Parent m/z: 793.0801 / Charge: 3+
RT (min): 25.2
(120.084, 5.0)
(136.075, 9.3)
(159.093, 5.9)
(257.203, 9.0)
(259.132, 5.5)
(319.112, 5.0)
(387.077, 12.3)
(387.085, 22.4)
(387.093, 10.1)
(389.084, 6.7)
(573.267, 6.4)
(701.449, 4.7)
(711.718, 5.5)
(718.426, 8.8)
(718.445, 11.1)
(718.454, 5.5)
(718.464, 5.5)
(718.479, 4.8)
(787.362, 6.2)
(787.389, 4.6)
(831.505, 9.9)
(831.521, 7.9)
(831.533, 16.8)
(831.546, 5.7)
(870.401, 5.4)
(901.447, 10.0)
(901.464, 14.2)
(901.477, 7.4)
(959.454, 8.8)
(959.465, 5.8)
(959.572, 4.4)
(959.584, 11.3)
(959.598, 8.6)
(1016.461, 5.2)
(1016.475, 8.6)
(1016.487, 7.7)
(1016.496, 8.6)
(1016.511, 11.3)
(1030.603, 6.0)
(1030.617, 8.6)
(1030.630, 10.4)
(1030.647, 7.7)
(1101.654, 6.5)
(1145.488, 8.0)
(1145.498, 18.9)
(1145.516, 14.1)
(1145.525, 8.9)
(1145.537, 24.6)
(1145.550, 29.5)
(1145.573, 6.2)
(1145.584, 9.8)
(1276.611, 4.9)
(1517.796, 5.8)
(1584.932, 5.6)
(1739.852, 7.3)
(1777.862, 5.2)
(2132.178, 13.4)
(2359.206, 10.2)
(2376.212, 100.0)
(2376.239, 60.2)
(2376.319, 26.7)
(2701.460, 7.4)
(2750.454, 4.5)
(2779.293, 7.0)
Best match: EDLRSWTAADMAAQITKRKW
How sure: 0.90
PTMs: none
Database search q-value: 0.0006
Precursor neutral mass: 2376.218 Da
What each peak is: y(5) at 718.45, y(6) +I at 831.52, y(7) +Q at 959.58, y(8) +A at 1030.62, y(9) +A at 1101.65, y(18)³⁺ at 711.72, b(6) at 787.36, b(8) +TA at 959.45, b(10) +AD at 1145.53, b(10)²⁺ at 573.27, b(7)-H2O at 870.40, precursor-NH3³⁺ at 787.39, immonium W at 159.09

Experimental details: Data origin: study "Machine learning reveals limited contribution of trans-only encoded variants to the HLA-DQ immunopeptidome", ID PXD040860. organism=Homo sapiens. Protease digestion: not performed. Data acquired on TripleTOF 5600.